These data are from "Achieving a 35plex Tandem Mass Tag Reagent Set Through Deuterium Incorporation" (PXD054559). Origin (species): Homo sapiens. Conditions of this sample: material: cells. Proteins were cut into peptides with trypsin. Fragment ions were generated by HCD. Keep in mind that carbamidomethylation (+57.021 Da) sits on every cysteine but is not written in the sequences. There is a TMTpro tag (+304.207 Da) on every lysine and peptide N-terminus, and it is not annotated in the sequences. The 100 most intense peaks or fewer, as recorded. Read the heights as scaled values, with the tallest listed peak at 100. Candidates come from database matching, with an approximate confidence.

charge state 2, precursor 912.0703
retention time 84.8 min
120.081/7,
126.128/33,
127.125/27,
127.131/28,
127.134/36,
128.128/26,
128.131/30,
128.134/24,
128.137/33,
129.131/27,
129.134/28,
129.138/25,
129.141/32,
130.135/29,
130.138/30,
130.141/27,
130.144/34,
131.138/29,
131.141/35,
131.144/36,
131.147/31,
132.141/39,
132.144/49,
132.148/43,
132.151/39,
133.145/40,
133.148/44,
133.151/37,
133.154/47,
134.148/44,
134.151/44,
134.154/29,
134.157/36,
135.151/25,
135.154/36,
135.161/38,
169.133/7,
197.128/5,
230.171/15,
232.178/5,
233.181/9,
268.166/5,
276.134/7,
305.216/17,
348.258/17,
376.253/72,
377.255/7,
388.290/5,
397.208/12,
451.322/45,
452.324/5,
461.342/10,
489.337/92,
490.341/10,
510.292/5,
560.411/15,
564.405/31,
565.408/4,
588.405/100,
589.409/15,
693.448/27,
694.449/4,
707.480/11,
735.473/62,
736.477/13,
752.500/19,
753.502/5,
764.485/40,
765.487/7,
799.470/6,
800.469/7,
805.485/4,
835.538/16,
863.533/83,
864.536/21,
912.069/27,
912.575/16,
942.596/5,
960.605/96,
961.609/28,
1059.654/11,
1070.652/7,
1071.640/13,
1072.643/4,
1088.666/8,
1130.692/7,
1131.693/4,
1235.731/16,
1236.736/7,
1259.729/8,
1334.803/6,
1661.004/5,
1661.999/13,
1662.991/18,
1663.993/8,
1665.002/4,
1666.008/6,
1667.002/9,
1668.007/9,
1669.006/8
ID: ALVFQPVAELK (99%)
Calculated mass: 1822.1214 Da
Explained intensity: 94%
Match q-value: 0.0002
Source protein: ATP-dependent 6-phosphofructokinase, muscle type (PFKM, P08237)
Organism: Homo sapiens
Measured neutral mass: 1822.126 Da
Residues whose order the peaks leave open: P6-V7
Matched peaks: immonium F (120.081) | tag reporter (126.128) | tag reporter (127.125) | tag reporter (127.131) | tag reporter (127.134) | tag reporter (128.128) | tag reporter (128.131) | tag reporter (128.134) | tag reporter (128.137) | tag reporter (129.131) | tag reporter (129.134) | tag reporter (129.138) | tag reporter (129.141) | tag reporter (130.135) | tag reporter (130.138) | tag reporter (130.141) | tag reporter (130.144) | tag reporter (131.138) | tag reporter (131.141) | tag reporter (131.144) | tag reporter (131.147) | tag reporter (132.141) | tag reporter (132.144) | tag reporter (132.148) | tag reporter (132.151) | tag reporter (133.145) | tag reporter (133.148) | tag reporter (133.151) | tag reporter (133.154) | tag reporter (134.148) | tag reporter (134.151) | tag reporter (134.154) | tag reporter (134.157) | tag reporter (135.151) | tag reporter (135.154) | tag reporter (135.161) | int. PV-CO (169.133) | int. PV (197.128) | int. PVA (268.166) | int. FQ (276.134) | tag ion (305.216) | a1 (348.258) | b1 (376.253) | b1 isotope (377.255) | int. PVAE (397.208) | y1 (451.322) | y1 isotope (452.324) | a2 (461.342) | b2 (489.337) | b2 isotope (490.341) | int. PVAEL (510.292) | a3 (560.411) | y2 (564.405) | y2 isotope (565.408) | b3 (588.405) | b3 isotope (589.409) | y3 (693.448) | y3 isotope (694.449) | a4 (707.480) | b4 (735.473) | b4 isotope (736.477) | y4 (764.485) | y4 isotope (765.487) | a5 (835.538) | b5 (863.533) | b5 isotope (864.536) | parent++ (912.069) | parent++ isotope (912.575) | y6-H2O (942.596) | y6 (960.605) | y6 isotope (961.609) | b7 (1059.654) | y7-H2O (1070.652) | y7-NH3 (1071.640) | y7-NH3 isotope (1072.643) | y7 (1088.666) | b8 (1130.692) | b8 isotope (1131.693) | y8 (1235.731) | y8 isotope (1236.736) | b9 (1259.729) | y9 (1334.803)